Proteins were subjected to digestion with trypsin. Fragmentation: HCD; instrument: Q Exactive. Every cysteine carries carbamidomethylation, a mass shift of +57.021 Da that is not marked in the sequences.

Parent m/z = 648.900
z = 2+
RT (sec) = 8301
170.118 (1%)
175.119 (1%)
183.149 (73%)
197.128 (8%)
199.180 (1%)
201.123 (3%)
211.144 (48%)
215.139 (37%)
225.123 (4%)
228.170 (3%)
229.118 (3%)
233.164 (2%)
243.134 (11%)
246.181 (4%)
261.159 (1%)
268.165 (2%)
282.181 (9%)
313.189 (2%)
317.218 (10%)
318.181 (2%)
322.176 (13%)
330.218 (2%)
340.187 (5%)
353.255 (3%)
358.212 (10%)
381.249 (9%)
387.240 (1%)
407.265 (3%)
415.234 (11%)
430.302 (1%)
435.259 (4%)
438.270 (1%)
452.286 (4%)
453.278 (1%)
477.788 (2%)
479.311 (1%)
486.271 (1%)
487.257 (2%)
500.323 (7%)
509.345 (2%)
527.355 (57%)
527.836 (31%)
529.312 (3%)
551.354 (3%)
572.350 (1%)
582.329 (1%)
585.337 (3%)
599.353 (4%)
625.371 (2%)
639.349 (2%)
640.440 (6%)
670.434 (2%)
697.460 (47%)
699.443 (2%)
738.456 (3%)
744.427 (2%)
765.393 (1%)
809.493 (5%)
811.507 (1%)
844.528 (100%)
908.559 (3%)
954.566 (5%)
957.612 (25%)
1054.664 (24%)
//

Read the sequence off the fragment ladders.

Charge 2+ and m/z 648.900 put the neutral mass of the precursor at 1295.785 Da.

y series (read from the C-terminus; start 19.018, water plus a proton):
y2 246.181: +227.163 = a gap consistent with K + V
y3 317.218: +71.037 = A
y4 430.302: +113.084 = L/I
y5 527.355: +97.053 = P
y6 640.440: +113.085 = L/I
y7 697.460: +57.020 = G
y8 844.528: +147.068 = F
y9 957.612: +113.084 = L/I
y10 1054.664: +97.052 = P
End of the y ladder to MH+: 242.13 = a gap consistent with E + L/I, or K + N

With a proton (1.007) as the starting point, the b ladder from the N-terminus reads:
b2 243.134: +242.127 = a gap consistent with E + L/I, or K + N
b3 340.187: +97.053 = P

Putting the steps together: [242.127 Da]PLFGLPLA[227.163 Da]. This is not a full sequence. Each L may be isoleucine.

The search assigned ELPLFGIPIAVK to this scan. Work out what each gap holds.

- EL: calculated 242.127, observed 242.127
- VK: calculated 227.163, observed 227.163
Calculated mass 1295.785 Da; observed 1295.785 Da.

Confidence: secure, 99%
Peak assignments: 183.15 -> int. LP-CO, 211.14 -> int. LP, 215.14 -> a2, 225.12 -> b2-H2O, 228.17 -> y2-H2O, 233.16 -> int. LF-CO, 243.13 -> b2, 246.18 -> y2, 261.16 -> int. LF, 268.17 -> int. GIP, 282.18 -> int. PIA, 317.22 -> y3, 318.18 -> int. LFG, 322.18 -> b3-H2O, 340.19 -> b3, 358.21 -> int. PLF, 381.25 -> int. GIPI, 415.23 -> int. PLFG, 430.30 -> y4, 435.26 -> b4-H2O, 479.31 -> y9 2+, 527.36 -> y5, 527.84 -> y10 2+, 582.33 -> b5-H2O, 625.37 -> int. PLFGIP, 639.35 -> b6-H2O, 640.44 -> y6, 697.46 -> y7, 844.53 -> y8, 957.61 -> y9, 1054.66 -> y10